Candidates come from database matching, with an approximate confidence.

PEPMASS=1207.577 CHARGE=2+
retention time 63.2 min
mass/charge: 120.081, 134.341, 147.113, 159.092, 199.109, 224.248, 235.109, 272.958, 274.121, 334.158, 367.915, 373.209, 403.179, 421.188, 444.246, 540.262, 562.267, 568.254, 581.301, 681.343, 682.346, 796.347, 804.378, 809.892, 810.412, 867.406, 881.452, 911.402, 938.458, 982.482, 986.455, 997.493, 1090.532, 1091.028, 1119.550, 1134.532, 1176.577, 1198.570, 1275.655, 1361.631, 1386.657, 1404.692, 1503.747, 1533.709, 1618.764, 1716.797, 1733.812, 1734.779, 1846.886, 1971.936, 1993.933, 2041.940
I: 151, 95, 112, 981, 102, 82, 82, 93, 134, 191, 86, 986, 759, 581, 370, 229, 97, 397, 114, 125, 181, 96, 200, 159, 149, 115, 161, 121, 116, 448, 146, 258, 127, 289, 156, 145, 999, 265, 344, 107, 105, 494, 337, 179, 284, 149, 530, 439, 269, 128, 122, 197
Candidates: {"FSWFIDDVEVH[+57.0215]TAQTHAPEK": "75%"}
Identified fragments: [(147.113, "y1"), (373.209, "y3"), (444.246, "y4"), (581.301, "y5"), (682.346, "y6"), (810.412, "y7"), (881.452, "y8"), (982.482, "y9"), (1176.577, "y10"), (1275.655, "y11"), (1404.692, "y12"), (1503.747, "y13"), (1618.764, "y14"), (809.892, "y14^2"), (1733.812, "y15"), (867.406, "y15^2"), (1846.886, "y16"), (1993.933, "y17"), (997.493, "y17^2"), (1090.532, "y18^2"), (235.109, "b2"), (421.188, "b3"), (568.254, "b4"), (681.343, "b5"), (911.402, "b7"), (1533.709, "b12"), (2041.940, "b17"), (1134.532, "b19^2"), (1386.657, "y12-H2O"), (1716.797, "y15-NH3"), (403.179, "b3-H2O"), (540.262, "a4"), (1198.570, "prec-H2O^2"), (274.121, "int SW"), (334.158, "int WF"), (562.267, "int WFID"), (120.081, "immonium F"), (159.092, "immonium W"), (1091.028, "y18^2 M+1")]

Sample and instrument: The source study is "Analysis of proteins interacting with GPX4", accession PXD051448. The analysed material came from Homo sapiens. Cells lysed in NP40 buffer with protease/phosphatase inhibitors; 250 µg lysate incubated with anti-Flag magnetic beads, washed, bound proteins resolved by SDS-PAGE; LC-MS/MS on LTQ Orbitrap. Sample conditions: strain: A375; material: cell lysate; genotype: overexpression of Flag-GPX4; extract: anti-Flag immunoprecipitation. Enzymatic digestion was performed using trypsin. Which instrument and fragmentation? LTQ Orbitrap and HCD.